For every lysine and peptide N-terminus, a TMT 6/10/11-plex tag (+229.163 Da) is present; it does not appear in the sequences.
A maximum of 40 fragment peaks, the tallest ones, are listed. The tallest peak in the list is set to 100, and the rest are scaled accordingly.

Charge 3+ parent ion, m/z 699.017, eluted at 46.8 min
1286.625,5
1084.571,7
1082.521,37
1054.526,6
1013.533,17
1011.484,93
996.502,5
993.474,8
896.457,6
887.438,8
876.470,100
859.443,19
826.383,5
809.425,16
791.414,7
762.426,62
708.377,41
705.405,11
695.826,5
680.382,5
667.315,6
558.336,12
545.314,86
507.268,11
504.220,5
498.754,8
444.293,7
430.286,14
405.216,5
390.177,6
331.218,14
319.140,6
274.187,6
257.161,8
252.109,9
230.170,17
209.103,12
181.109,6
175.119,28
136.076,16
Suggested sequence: TVDYTSDAHNGFNAVVR
Conf.: very strong
Molecular formula: C88[13C]4H140N25[15N]O30; Theoretical neutral mass: 2094.0333 Da; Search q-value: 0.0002; Observed mass: 2094.029 Da
Labelled peaks: immonium Y = 136.076, y1 = 175.119, AH-CO internal = 181.109, AH internal = 209.103, cleaved tag = 230.170, HN internal = 252.109, y2-NH3 = 257.161, y2 = 274.187, NGF internal = 319.140, b1 = 331.218, GFNA internal = 390.177, b2 = 430.286, y4 = 444.293, y9-NH3(2+) = 498.754, y9(2+) = 507.268, b3 = 545.314, y5 = 558.336, b10(2+) = 667.315, a4 = 680.382, b11(2+) = 695.826, y6 = 705.405, b4 = 708.377, y7 = 762.426, b5-H2O = 791.414, b5 = 809.425, b13(2+) = 826.383, y8-NH3 = 859.443, y8 = 876.470, b6 = 896.457, b7-H2O = 993.474, y9-NH3 = 996.502, b7 = 1011.484, y9 = 1013.533, a8 = 1054.526, b8 = 1082.521, y10 = 1084.571, y12 = 1286.625

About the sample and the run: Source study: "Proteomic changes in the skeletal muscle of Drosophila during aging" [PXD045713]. Source organism: Drosophila melanogaster. Experimental condition: run type: fraction series; strain: w1118; material: thorax (skeletal muscle), male; mixed conditions: age 1 week and 8 weeks; fraction: 13. Cleaved with trypsin. Precursors were fragmented using HCD; instrument: Orbitrap Fusion.